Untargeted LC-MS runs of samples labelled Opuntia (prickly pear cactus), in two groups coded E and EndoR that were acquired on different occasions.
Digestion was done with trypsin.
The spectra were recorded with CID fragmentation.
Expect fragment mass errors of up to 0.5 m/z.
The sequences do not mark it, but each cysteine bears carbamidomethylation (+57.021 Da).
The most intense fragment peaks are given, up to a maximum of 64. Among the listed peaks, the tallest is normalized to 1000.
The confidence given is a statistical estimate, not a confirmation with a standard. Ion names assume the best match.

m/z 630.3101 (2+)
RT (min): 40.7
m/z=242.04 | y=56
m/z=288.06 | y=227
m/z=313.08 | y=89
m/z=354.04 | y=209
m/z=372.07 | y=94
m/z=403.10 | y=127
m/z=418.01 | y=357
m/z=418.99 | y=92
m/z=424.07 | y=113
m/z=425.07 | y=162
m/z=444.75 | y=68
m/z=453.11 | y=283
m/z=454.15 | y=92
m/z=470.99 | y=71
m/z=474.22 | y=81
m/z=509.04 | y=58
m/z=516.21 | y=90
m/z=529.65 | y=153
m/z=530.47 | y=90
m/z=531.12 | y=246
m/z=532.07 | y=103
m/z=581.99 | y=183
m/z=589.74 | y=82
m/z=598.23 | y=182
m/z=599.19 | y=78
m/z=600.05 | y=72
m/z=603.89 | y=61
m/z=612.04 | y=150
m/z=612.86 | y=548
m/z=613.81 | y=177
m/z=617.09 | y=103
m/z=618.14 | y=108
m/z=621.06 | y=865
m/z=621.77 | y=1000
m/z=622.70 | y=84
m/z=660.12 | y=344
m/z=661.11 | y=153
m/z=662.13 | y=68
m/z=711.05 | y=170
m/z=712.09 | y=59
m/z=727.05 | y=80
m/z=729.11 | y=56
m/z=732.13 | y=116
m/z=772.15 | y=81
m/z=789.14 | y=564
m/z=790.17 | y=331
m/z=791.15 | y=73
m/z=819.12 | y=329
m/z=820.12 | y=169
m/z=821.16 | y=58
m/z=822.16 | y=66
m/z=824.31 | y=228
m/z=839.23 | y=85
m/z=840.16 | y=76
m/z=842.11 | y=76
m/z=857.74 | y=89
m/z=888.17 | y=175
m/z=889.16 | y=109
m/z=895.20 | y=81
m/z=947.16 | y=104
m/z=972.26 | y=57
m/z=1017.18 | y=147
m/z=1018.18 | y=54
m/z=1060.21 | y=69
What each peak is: {"y3 +NER": 418.01, "y4 +L": 531.12, "y5 +E": 660.12, "y6 +E": 789.14, "y7 +V": 888.17, "y7(2+)": 444.75, "y8 +E": 1017.18, "y8(2+)": 509.04, "b3 +ELE": 372.07, "b4 +V": 470.99, "b5 +E": 600.05, "b6 +E": 729.11, "b7 +L": 842.11, "y6-NH3": 772.15, "b3-H2O": 354.04, "b4-H2O": 453.11, "b5-H2O": 581.99, "b6-H2O": 711.05, "prec-H2O(2+)": 621.06, "y3 M+1": 418.99, "b4-H2O M+1": 454.15, "y4 M+1": 532.07, "y5 M+1": 661.11, "b6-H2O M+1": 712.09, "y6 M+1": 790.17, "y7 M+1": 889.16, "y8 M+1": 1018.18}
Best match: ELEVEELNER
Conf.: secure
Next best: none close
Elemental formula: C52H86N14O22 | Calculated mass: 1258.6041 Da | Share of listed intensity explained: 48% | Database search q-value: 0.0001 | Residues the ladder does not order: E1-L2, N8-R10